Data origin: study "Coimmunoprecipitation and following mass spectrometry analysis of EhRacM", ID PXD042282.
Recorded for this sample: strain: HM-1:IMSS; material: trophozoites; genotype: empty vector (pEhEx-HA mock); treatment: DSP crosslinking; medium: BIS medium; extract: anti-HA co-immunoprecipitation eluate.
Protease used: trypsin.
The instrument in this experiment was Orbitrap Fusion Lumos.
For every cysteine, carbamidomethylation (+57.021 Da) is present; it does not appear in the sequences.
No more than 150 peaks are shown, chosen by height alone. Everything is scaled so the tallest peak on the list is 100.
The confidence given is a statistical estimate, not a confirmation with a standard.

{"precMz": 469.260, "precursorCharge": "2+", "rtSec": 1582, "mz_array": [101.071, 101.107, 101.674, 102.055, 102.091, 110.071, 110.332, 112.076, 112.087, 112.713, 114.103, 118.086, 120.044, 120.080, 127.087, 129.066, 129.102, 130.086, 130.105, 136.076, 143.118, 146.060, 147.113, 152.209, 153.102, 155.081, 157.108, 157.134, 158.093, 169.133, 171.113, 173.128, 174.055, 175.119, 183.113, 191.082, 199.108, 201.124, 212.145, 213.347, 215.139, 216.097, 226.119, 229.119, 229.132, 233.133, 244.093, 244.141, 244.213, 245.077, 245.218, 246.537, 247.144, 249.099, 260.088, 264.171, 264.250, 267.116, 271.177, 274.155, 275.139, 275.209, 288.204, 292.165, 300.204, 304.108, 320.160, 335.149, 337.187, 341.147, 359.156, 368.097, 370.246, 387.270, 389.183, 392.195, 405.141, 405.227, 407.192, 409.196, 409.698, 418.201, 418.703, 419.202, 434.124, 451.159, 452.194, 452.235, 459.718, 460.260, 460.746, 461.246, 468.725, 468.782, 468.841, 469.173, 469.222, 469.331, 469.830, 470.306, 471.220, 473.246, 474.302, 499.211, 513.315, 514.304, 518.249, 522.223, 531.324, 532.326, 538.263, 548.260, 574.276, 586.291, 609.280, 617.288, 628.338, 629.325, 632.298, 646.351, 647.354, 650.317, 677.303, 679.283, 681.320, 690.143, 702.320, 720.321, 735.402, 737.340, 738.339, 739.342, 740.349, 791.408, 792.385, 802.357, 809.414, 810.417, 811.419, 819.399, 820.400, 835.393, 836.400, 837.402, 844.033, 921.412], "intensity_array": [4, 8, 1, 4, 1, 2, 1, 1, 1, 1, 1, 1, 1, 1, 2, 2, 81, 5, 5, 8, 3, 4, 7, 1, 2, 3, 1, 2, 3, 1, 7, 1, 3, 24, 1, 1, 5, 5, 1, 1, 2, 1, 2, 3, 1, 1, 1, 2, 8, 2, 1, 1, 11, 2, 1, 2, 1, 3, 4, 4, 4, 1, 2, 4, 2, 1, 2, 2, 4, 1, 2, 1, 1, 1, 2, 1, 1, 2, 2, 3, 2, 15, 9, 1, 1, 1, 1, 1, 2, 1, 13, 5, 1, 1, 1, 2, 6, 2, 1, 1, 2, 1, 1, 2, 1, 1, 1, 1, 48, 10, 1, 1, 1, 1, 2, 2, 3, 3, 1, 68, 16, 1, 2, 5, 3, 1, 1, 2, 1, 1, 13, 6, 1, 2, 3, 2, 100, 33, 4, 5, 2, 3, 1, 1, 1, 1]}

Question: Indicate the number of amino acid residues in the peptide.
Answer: Its length is 8 residues.

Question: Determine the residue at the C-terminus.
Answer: Arginine, symbol R.

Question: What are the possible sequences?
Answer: KYDGSVIR, 99%

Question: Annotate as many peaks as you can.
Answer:
m/z 101.11: a1
m/z 112.09: R-NH3 immonium
m/z 136.08: Y immonium
m/z 157.11: y1-H2O
m/z 158.09: y1-NH3
m/z 175.12: y1
m/z 260.09: int. DGS
m/z 264.17: a2
m/z 271.18: y2-NH3
m/z 274.16: b2-H2O
m/z 275.14: b2-NH3
m/z 288.20: y2
m/z 292.17: b2
m/z 359.16: int. DGSV
m/z 370.25: y3-NH3
m/z 387.27: y3
m/z 389.18: b3-H2O
m/z 407.19: b3
m/z 460.75: precursor-NH3^2
m/z 461.25: precursor-NH3^2 iso1
m/z 474.30: y4
m/z 513.32: y5-H2O
m/z 531.32: y5
m/z 532.33: y5 iso1
m/z 628.34: y6-H2O
m/z 629.33: y6-NH3
m/z 632.30: b6-H2O
m/z 646.35: y6
m/z 647.35: y6 iso1
m/z 650.32: b6
m/z 791.41: y7-H2O
m/z 792.39: y7-NH3
m/z 809.41: y7
m/z 810.42: y7 iso1
m/z 811.42: y7 iso2

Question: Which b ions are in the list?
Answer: b2, b3 and b6.

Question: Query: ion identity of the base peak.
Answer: Peak at m/z 809.414, assigned y7: the last 7 residues (YDGSVIR), charge 1+.